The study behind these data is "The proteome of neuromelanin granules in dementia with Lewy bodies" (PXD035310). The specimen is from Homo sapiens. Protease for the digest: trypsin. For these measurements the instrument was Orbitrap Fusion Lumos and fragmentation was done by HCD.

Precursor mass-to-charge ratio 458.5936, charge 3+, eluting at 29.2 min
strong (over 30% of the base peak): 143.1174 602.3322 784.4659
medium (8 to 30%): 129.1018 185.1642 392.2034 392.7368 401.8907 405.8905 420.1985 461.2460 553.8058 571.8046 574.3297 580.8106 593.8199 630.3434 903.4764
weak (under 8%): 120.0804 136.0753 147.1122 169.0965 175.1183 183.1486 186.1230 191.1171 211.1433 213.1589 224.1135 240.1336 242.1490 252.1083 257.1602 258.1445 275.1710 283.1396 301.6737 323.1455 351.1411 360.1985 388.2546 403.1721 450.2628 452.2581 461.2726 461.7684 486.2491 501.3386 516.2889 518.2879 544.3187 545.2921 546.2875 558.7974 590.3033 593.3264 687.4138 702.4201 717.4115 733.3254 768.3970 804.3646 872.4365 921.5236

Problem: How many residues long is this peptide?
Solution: Number of residues: 12.

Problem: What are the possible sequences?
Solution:
1. (+57.02)-LPANHPLLTGQR - highly likely

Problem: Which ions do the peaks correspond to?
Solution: 175.1183 = y1, 360.1985 = y3, 461.2460 = y4, 574.3297 = y5, 687.4138 = y6, 784.4659 = y7, 392.7368 = y7²⁺, 921.5236 = y8, 518.2879 = y9²⁺, 553.8058 = y10²⁺, 602.3322 = y11²⁺, 401.8907 = y11³⁺, 590.3033 = b5, 452.2581 = y8-H2O²⁺, 545.2921 = y10-NH3²⁺, 593.3264 = y11-H2O²⁺, 593.8199 = y11-NH3²⁺, 143.1174 = a1, 169.0965 = int PA, 183.1486 = int PL-CO, 211.1433 = int PL, 224.1135 = int NH-CO, 252.1083 = int NH, 283.1396 = int PAN, 323.1455 = int ANH, 420.1985 = int PANH